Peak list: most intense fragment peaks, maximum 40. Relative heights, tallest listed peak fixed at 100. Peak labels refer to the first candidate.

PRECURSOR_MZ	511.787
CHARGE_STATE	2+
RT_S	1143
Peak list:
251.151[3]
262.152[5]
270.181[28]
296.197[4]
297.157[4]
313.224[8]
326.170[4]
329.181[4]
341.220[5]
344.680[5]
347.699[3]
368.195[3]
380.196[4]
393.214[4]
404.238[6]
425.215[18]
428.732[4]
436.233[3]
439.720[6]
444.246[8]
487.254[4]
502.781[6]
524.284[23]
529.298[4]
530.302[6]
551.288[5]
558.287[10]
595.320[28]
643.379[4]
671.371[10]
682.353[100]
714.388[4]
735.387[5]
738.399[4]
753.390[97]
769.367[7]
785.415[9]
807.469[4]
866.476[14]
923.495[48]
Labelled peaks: 262.15 y2, 425.22 y3, 524.28 y4, 595.32 y5, 682.35 y6, 753.39 y7, 866.48 y8, 923.50 y9, 270.18 b3, 341.22 b4, 735.39 y7-H2O, 368.20 y7-H2O++, 313.22 a4, 502.78 precursor-H2O++, 329.18 internal GLAS
Candidate: VGLASAVYSR [almost certain]
Chemical formula: C45H75N13O14
Calculated monoisotopic mass: 1021.5556 Da
Taxon: Myxococcus xanthus
Measured neutral mass: 1021.559 Da
Residues the ladder does not order: S9-R10

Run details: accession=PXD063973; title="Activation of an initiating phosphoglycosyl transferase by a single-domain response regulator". This sample is of Myxococcus xanthus DK 1622 origin. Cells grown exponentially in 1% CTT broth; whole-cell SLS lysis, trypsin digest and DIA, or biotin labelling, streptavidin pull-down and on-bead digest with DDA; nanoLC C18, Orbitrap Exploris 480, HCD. Sample conditions: strain: DK1622 background; material: cells. The proteins underwent trypsin digestion. Precursors were fragmented using HCD; instrument: Orbitrap Exploris 480.